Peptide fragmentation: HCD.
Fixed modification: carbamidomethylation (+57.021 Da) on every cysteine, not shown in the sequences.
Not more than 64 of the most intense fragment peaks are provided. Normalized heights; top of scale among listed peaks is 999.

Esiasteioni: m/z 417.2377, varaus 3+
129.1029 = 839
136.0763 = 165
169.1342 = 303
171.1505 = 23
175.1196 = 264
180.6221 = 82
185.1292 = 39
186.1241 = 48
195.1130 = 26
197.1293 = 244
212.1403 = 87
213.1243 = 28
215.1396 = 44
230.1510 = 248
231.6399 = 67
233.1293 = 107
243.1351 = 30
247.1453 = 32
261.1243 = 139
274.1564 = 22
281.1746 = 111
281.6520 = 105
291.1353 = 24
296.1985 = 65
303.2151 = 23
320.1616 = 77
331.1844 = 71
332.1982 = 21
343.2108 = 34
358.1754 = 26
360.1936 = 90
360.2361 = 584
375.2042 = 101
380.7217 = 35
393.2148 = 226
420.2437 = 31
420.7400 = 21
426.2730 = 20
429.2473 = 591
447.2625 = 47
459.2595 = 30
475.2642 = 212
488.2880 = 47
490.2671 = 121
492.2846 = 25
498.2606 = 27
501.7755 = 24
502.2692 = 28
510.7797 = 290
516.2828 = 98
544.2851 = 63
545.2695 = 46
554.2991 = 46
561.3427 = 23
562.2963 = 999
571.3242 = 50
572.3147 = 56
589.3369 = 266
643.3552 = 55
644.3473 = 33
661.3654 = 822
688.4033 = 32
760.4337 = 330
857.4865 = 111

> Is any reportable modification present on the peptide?
Modifications to report: none.

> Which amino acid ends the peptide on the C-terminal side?
It is arginine (R).

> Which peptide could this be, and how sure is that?
TKYPVVSDGKR - very high, 99%

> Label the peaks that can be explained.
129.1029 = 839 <unknown>
136.0763 = 165 <immonium Y>
169.1342 = 303 <internal PV-CO>
171.1505 = 23 <unknown>
175.1196 = 264 <y1>
180.6221 = 82 <y3^2>
185.1292 = 39 <unknown>
186.1241 = 48 <internal GK>
195.1130 = 26 <unknown>
197.1293 = 244 <internal PV>
212.1403 = 87 <b2-H2O>
213.1243 = 28 <b2-NH3>
215.1396 = 44 <unknown>
230.1510 = 248 <b2>
231.6399 = 67 <unknown>
233.1293 = 107 <internal YP-CO>
243.1351 = 30 <unknown>
247.1453 = 32 <unknown>
261.1243 = 139 <internal YP>
274.1564 = 22 <unknown>
281.1746 = 111 <unknown>
281.6520 = 105 <y5^2>
291.1353 = 24 <unknown>
296.1985 = 65 <internal PVV>
303.2151 = 23 <y2>
320.1616 = 77 <unknown>
331.1844 = 71 <y6^2>
332.1982 = 21 <unknown>
343.2108 = 34 <y3-NH3>
358.1754 = 26 <unknown>
360.1936 = 90 <internal YPV>
360.2361 = 584 <y3>
375.2042 = 101 <b3-H2O>
380.7217 = 35 <y7^2>
393.2148 = 226 <b3>
420.2437 = 31 <y8-H2O^2>
420.7400 = 21 <unknown>
426.2730 = 20 <unknown>
429.2473 = 591 <y8^2>
447.2625 = 47 <unknown>
459.2595 = 30 <internal YPVV>
475.2642 = 212 <y4>
488.2880 = 47 <internal KYPV>
490.2671 = 121 <b4>
492.2846 = 25 <unknown>
498.2606 = 27 <internal PVVSD>
501.7755 = 24 <y9-H2O^2>
502.2692 = 28 <y9-NH3^2>
510.7797 = 290 <y9^2>
516.2828 = 98 <unknown>
544.2851 = 63 <y5-H2O>
545.2695 = 46 <y5-NH3>
554.2991 = 46 <unknown>
561.3427 = 23 <a5>
562.2963 = 999 <y5>
571.3242 = 50 <b5-H2O>
572.3147 = 56 <b5-NH3>
589.3369 = 266 <b5>
643.3552 = 55 <y6-H2O>
644.3473 = 33 <unknown>
661.3654 = 822 <y6>
688.4033 = 32 <b6>
760.4337 = 330 <y7>
857.4865 = 111 <y8>

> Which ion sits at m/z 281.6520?
The signal at m/z 281.6520 corresponds to y5^2, namely the last 5 residues (SDGKR), charge 2+.

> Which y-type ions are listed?
y1, y2, y3, y4, y5, y6, y7, y8 and y9.

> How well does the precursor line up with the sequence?
The calculated value is m/z 417.2348, and the resulting error is +6.9 ppm.